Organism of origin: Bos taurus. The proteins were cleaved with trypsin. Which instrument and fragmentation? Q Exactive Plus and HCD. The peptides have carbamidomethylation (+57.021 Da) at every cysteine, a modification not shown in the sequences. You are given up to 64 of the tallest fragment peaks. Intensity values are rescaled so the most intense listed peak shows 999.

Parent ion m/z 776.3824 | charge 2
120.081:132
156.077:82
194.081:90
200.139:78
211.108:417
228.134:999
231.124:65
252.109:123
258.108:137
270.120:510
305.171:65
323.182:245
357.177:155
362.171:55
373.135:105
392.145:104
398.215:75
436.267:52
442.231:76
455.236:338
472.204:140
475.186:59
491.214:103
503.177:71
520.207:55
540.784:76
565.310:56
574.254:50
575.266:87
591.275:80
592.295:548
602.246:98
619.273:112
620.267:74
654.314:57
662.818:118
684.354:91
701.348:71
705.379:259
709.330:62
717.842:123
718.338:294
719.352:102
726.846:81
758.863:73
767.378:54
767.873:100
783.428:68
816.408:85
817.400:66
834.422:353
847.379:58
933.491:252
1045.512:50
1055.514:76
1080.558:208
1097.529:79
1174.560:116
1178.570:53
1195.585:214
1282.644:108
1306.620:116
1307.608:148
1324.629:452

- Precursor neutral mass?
  With 1.00728 as the proton mass, (m/z − 1.00728) × 2 = 1550.750 Da.

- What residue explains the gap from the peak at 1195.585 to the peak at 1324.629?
  Subtraction gives 129.044, which matches the residue mass of glutamate (E) (129.043).

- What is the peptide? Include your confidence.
  VQEDFVEIHGKHN [confident]

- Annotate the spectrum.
  120.08 imm. F, 200.14 a2, 211.11 b2-17, 228.13 b2, 252.11 y2-18, 258.11 int QE, 270.12 y2, 323.18 int HGK, 357.18 b3, 362.17 int DFV, 373.14 int QED, 392.15 int EDF, 398.22 y3, 436.27 int IHGK, 455.24 y4, 472.20 b4, 491.21 int EDFV, 520.21 int QEDF, 540.78 y9^2+, 575.27 y5-17, 591.28 a5, 592.30 y5, 602.25 b5-17, 619.27 b5, 662.82 y11^2+, 701.35 b12-18^2+, 705.38 y6, 717.84 y12-18^2+, 718.34 b6, 726.85 y12^2+, 767.38 precursor-18^2+, 767.87 precursor-17^2+, 816.41 y7-18, 817.40 y7-17, 834.42 y7, 847.38 b7, 933.49 y8, 1080.56 y9, 1097.53 b9, 1178.57 y10-17, 1195.59 y10, 1282.64 b11, 1306.62 y11-18, 1307.61 y11-17, 1324.63 y11

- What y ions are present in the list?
  y2, y3, y4, y5, y6, y7, y8, y9, y10, y11 and y12.

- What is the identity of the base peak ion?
  It is b2 at m/z 228.134: the first 2 residues (VQ), charge 1+.